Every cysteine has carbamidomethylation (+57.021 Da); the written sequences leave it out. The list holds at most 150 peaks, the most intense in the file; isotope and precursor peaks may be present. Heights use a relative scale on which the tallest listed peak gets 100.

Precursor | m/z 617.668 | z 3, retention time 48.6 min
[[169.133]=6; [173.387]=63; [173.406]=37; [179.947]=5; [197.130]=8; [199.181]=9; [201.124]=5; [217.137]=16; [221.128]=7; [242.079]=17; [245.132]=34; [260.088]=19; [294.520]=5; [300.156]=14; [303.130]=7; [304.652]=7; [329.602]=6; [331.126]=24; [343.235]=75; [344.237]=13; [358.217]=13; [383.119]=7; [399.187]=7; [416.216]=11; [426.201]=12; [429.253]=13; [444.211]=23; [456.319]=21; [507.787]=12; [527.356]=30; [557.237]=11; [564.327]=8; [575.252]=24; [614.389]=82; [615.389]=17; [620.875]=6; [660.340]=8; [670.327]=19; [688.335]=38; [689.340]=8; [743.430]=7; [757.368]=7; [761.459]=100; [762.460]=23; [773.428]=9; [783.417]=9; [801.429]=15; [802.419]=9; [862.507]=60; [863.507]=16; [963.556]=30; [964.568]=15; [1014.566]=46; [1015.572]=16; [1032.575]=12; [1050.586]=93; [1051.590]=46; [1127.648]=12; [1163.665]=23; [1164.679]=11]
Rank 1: GSDALMLISTTFSALPVK, 0.99
Theoretical neutral mass: 1849.9859 Da
Share of listed intensity explained: 76%
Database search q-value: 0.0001
Order not fixed by the main ion series: G1-D3, P16-K18
Labelled peaks:
y3: 343.235
y4: 456.319
y5: 527.356
y6: 614.389
y7: 761.459
y8: 862.507
y9: 963.556
y10: 1050.586
y11: 1163.665
b3: 260.088
b4: 331.126
b5: 444.211
b6: 575.252
b7: 688.335
y10-H2O: 1032.575
b3-H2O: 242.079
b5-H2O: 426.201
b6-H2O: 557.237
b7-H2O: 670.327
b8-H2O: 783.417
a4: 303.130
a5: 416.216
a7: 660.340
PV-CO internal: 169.133
PV internal: 197.130
IS internal: 201.124
LM-CO internal: 217.137
LM internal: 245.132
DAL internal: 300.156
LML internal: 358.217
ALML internal: 429.253
y3 13C: 344.237
y6 13C: 615.389
b7 13C: 689.340
y7 13C: 762.460
y8 13C: 863.507
y9 13C: 964.568
y10 13C: 1051.590

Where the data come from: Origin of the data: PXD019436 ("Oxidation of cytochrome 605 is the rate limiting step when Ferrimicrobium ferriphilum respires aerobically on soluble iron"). Sample organism: Ferrimicrobium acidiphilum DSM 19497. Conditions of this sample: run type: fraction series; strain: DSM 19497; material: cells; fraction: basic reverse phase fraction 06. The enzyme used for digestion was trypsin. MS/MS on Orbitrap Fusion, fragmentation by HCD.